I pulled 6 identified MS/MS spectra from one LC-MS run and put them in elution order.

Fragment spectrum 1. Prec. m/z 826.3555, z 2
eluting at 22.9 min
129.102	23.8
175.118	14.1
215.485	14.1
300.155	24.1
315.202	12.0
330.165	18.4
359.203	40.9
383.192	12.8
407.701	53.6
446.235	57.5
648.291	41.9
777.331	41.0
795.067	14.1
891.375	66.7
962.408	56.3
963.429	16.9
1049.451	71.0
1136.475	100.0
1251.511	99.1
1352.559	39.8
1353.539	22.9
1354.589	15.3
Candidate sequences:
1) ADLTDSSANESDSPSR (prob. 99%)
Error: -0.3 ppm | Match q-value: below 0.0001 | Order not shown by the fragments: A1-L3, S11-D12, P14-S15
Ion assignments:
129.102	23.8 "?"
175.118	14.1 "y1"
215.485	14.1 "?"
300.155	24.1 "b3"
315.202	12.0 "?"
330.165	18.4 "int(DLT)"
359.203	40.9 "y3"
383.192	12.8 "b4-H2O"
407.701	53.6 "?"
446.235	57.5 "y4"
648.291	41.9 "y6"
777.331	41.0 "y7"
795.067	14.1 "?"
891.375	66.7 "y8"
962.408	56.3 "y9"
963.429	16.9 "?"
1049.451	71.0 "y10"
1136.475	100.0 "y11"
1251.511	99.1 "y12"
1352.559	39.8 "y13"
1353.539	22.9 "?"
1354.589	15.3 "?"

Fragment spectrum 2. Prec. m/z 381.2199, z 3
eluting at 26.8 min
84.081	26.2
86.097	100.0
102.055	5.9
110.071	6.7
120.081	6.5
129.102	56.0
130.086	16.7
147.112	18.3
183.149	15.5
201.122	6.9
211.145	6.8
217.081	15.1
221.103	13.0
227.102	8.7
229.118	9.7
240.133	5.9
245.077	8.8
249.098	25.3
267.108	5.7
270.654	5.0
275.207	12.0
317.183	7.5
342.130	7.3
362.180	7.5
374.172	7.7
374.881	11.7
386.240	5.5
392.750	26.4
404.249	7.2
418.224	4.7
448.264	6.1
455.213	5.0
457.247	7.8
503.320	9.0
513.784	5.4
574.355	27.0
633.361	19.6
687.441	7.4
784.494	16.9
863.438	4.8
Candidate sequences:
1) IDEPIAVEKK (prob. 99%)
Error: -1.0 ppm | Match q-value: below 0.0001 | Order not shown by the fragments: I1-D2
Ion assignments:
84.081	26.2 "K-NH3 immonium"
86.097	100.0 "L/I immonium"
102.055	5.9 "E immonium"
110.071	6.7 "?"
120.081	6.5 "?"
129.102	56.0 "y1-H2O"
130.086	16.7 "y1-NH3"
147.112	18.3 "y1"
183.149	15.5 "int(PI-CO)"
201.122	6.9 "a2"
211.145	6.8 "int(PI)"
217.081	15.1 "int(DE-CO)"
221.103	13.0 "?"
227.102	8.7 "int(EP)"
229.118	9.7 "b2"
240.133	5.9 "?"
245.077	8.8 "int(DE)"
249.098	25.3 "?"
267.108	5.7 "?"
270.654	5.0 "?"
275.207	12.0 "y2"
317.183	7.5 "?"
342.130	7.3 "int(DEP)"
362.180	7.5 "?"
374.172	7.7 "?"
374.881	11.7 "?"
386.240	5.5 "y3-H2O"
392.750	26.4 "y7(2+)"
404.249	7.2 "y3"
418.224	4.7 "?"
448.264	6.1 "y8-H2O(2+)"
455.213	5.0 "b4"
457.247	7.8 "?"
503.320	9.0 "y4"
513.784	5.4 "?"
574.355	27.0 "y5"
633.361	19.6 "?"
687.441	7.4 "y6"
784.494	16.9 "y7"
863.438	4.8 "?"

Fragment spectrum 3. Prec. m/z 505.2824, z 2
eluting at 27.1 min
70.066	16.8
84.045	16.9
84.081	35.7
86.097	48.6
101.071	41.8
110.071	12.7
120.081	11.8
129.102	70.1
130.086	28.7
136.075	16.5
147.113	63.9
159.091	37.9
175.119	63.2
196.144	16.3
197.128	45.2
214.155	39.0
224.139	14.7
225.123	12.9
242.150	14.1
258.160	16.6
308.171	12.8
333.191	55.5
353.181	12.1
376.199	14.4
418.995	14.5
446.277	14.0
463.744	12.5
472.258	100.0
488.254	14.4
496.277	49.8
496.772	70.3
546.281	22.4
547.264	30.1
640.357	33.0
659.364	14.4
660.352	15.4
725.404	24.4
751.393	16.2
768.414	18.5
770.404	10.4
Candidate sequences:
1) QLQGHIWK (prob. 99%)
Error: -0.2 ppm | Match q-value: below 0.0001 | Order not shown by the fragments: Q1-L2, G4-H5
Ion assignments:
70.066	16.8 "?"
84.045	16.9 "Q-NH3 immonium"
84.081	35.7 "K-NH3 immonium"
86.097	48.6 "L/I immonium"
101.071	41.8 "a1"
110.071	12.7 "H immonium"
120.081	11.8 "?"
129.102	70.1 "y1-H2O"
130.086	28.7 "y1-NH3"
136.075	16.5 "?"
147.113	63.9 "y1"
159.091	37.9 "W immonium"
175.119	63.2 "?"
196.144	16.3 "?"
197.128	45.2 "?"
214.155	39.0 "a2"
224.139	14.7 "b2-H2O"
225.123	12.9 "b2-NH3"
242.150	14.1 "b2"
258.160	16.6 "?"
308.171	12.8 "int(GHI)"
333.191	55.5 "y2"
353.181	12.1 "b3-NH3"
376.199	14.4 "y6-NH3(2+)"
418.995	14.5 "?"
446.277	14.0 "y3"
463.744	12.5 "?"
472.258	100.0 "?"
488.254	14.4 "?"
496.277	49.8 "prec-H2O(2+)"
496.772	70.3 "prec-NH3(2+)"
546.281	22.4 "b5-H2O"
547.264	30.1 "b5-NH3"
640.357	33.0 "y5"
659.364	14.4 "b6-H2O"
660.352	15.4 "b6-NH3"
725.404	24.4 "?"
751.393	16.2 "y6-NH3"
768.414	18.5 "y6"
770.404	10.4 "?"

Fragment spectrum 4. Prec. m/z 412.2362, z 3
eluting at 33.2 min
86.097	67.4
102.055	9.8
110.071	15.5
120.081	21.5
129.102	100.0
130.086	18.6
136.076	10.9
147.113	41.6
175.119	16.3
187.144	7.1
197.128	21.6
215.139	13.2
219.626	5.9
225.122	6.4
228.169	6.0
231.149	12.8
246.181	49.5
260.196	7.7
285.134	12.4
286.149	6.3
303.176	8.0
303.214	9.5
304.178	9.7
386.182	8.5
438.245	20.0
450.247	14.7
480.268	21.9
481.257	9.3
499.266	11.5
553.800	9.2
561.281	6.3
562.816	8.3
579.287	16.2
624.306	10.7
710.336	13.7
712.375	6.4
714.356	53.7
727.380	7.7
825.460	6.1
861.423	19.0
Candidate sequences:
1) KFPTRPFDVK (prob. 90%)
Error: -0.2 ppm | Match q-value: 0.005 | Order not shown by the fragments: P3-D8
Ion assignments:
86.097	67.4 "?"
102.055	9.8 "?"
110.071	15.5 "?"
120.081	21.5 "F immonium"
129.102	100.0 "y1-H2O"
130.086	18.6 "y1-NH3"
136.076	10.9 "?"
147.113	41.6 "y1"
175.119	16.3 "?"
187.144	7.1 "?"
197.128	21.6 "?"
215.139	13.2 "?"
219.626	5.9 "?"
225.122	6.4 "?"
228.169	6.0 "y2-H2O"
231.149	12.8 "?"
246.181	49.5 "y2"
260.196	7.7 "?"
285.134	12.4 "?"
286.149	6.3 "?"
303.176	8.0 "?"
303.214	9.5 "?"
304.178	9.7 "?"
386.182	8.5 "?"
438.245	20.0 "?"
450.247	14.7 "?"
480.268	21.9 "y8(2+)"
481.257	9.3 "?"
499.266	11.5 "?"
553.800	9.2 "y9(2+)"
561.281	6.3 "?"
562.816	8.3 "?"
579.287	16.2 "?"
624.306	10.7 "?"
710.336	13.7 "?"
712.375	6.4 "?"
714.356	53.7 "int(PTRPFD)"
727.380	7.7 "?"
825.460	6.1 "?"
861.423	19.0 "?"

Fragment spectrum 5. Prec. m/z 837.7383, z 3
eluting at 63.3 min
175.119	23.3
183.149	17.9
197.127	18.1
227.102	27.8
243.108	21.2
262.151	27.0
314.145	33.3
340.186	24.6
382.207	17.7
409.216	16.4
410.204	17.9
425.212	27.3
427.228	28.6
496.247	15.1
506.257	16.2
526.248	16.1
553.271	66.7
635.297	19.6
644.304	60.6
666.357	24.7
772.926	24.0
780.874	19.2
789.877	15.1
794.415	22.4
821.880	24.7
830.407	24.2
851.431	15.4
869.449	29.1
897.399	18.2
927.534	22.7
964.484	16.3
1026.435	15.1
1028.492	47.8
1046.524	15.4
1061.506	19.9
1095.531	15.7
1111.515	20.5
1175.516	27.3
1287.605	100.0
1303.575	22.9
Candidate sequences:
1) QNAILSGGGAPEIQM(ox)SM(ox)QLGAYSR (prob. 99%)
Error: +1.5 ppm | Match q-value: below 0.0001 | Order not shown by the fragments: Q1-N2, L5-A10, P11-E12, S16-M17
Ion assignments:
175.119	23.3 "y1"
183.149	17.9 "?"
197.127	18.1 "?"
227.102	27.8 "int(PE)"
243.108	21.2 "b2"
262.151	27.0 "y2"
314.145	33.3 "b3"
340.186	24.6 "int(PEI)"
382.207	17.7 "?"
409.216	16.4 "b4-H2O"
410.204	17.9 "b4-NH3"
425.212	27.3 "y3"
427.228	28.6 "b4"
496.247	15.1 "y4"
506.257	16.2 "?"
526.248	16.1 "?"
553.271	66.7 "y5"
635.297	19.6 "?"
644.304	60.6 "?"
666.357	24.7 "y6"
772.926	24.0 "?"
780.874	19.2 "?"
789.877	15.1 "y14-CH4SO(2+)"
794.415	22.4 "y7"
821.880	24.7 "y14(2+)"
830.407	24.2 "?"
851.431	15.4 "b10-H2O"
869.449	29.1 "b10"
897.399	18.2 "?"
927.534	22.7 "?"
964.484	16.3 "y9-CH4SO"
1026.435	15.1 "?"
1028.492	47.8 "y9"
1046.524	15.4 "?"
1061.506	19.9 "?"
1095.531	15.7 "b12"
1111.515	20.5 "y10-CH4SO"
1175.516	27.3 "y10"
1287.605	100.0 "?"
1303.575	22.9 "y11"
Apparently also in the isolation window: EIETYHNLLEGGQEDFESSGAGK (3+, m/z 837.39): y6 = 506.257, y7 = 635.297, y9 = 897.399, y10 = 1026.435

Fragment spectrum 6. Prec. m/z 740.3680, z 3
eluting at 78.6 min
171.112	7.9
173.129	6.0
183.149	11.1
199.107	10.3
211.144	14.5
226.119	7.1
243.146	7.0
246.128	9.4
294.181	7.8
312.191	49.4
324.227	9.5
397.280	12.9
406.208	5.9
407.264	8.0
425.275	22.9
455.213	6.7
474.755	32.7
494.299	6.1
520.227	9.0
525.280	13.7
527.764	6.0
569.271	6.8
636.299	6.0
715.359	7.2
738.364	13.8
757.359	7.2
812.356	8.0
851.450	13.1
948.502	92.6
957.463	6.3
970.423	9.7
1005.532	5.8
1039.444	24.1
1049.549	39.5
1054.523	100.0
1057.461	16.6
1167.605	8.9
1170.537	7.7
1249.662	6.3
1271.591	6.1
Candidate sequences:
1) NKYYGGESASITPLEDLFSK (prob. 99%)
Error: +1.3 ppm | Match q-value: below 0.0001 | Order not shown by the fragments: N1-K2, G5-E7, S8-A9, E15-D16, L17-K20
Ion assignments:
171.112	7.9 "?"
173.129	6.0 "?"
183.149	11.1 "int(PL-CO)"
199.107	10.3 "?"
211.144	14.5 "int(PL)"
226.119	7.1 "b2-NH3"
243.146	7.0 "b2"
246.128	9.4 "?"
294.181	7.8 "?"
312.191	49.4 "?"
324.227	9.5 "?"
397.280	12.9 "?"
406.208	5.9 "b3"
407.264	8.0 "?"
425.275	22.9 "?"
455.213	6.7 "int(PLED)"
474.755	32.7 "y8(2+)"
494.299	6.1 "y4"
520.227	9.0 "b10-H2O(2+)"
525.280	13.7 "y9(2+)"
527.764	6.0 "?"
569.271	6.8 "b4"
636.299	6.0 "b12(2+)"
715.359	7.2 "?"
738.364	13.8 "y6"
757.359	7.2 "?"
812.356	8.0 "b7"
851.450	13.1 "y7"
948.502	92.6 "y8"
957.463	6.3 "?"
970.423	9.7 "b9"
1005.532	5.8 "?"
1039.444	24.1 "b10-H2O"
1049.549	39.5 "y9"
1054.523	100.0 "?"
1057.461	16.6 "b10"
1167.605	8.9 "?"
1170.537	7.7 "b11"
1249.662	6.3 "y11"
1271.591	6.1 "b12"
Apparently also in the isolation window: TPLLPSLSSYC(cam)LK (2+, m/z 739.90): b2 = 199.107, b3 = 312.191, b4 = 425.275, y6 = 757.359, y9 = 1054.523, y10 = 1167.605

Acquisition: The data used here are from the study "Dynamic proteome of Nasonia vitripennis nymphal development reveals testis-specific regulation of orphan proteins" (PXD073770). Taxonomy: Nasonia vitripennis. Digestion: trypsin. Spectra were acquired on Q Exactive HF.